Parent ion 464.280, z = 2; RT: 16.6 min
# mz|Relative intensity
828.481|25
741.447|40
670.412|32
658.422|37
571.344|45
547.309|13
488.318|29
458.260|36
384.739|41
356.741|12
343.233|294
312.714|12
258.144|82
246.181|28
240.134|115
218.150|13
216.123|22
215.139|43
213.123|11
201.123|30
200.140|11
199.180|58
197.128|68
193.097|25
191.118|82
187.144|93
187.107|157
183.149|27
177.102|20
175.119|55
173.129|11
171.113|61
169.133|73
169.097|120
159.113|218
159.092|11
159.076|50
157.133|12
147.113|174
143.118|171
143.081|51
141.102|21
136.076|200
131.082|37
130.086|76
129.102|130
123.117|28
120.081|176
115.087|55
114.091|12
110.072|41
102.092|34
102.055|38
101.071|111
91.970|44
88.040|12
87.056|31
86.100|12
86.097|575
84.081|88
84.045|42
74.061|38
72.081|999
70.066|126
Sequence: VSAVLDPVK
Match probability: 75%
Other contenders: VSAVIDPVK (25%)
These differ only by I and L, which have the same mass.
Fragment ions for the leading candidate: imm. P = 70.066, imm. V = 72.081, imm. K-NH3 = 84.081, imm. L/I = 86.097, imm. D = 88.040, y1-H2O = 129.102, y1-NH3 = 130.086, int SA-CO = 131.082, int AV-CO = 143.118, y1 = 147.113, int SA = 159.076, a2 = 159.113, b2-H2O = 169.097, int PV-CO = 169.133, int AV = 171.113, b2 = 187.107, int PV = 197.128, b3-H2O = 240.134, y2 = 246.181, b3 = 258.144, y3 = 343.233, y4 = 458.260, y5 = 571.344, y6 = 670.412, y7 = 741.447, y8 = 828.481

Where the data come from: The protein sample was treated with trypsin for digestion. Mass spectrometer Q Exactive, fragmentation HCD.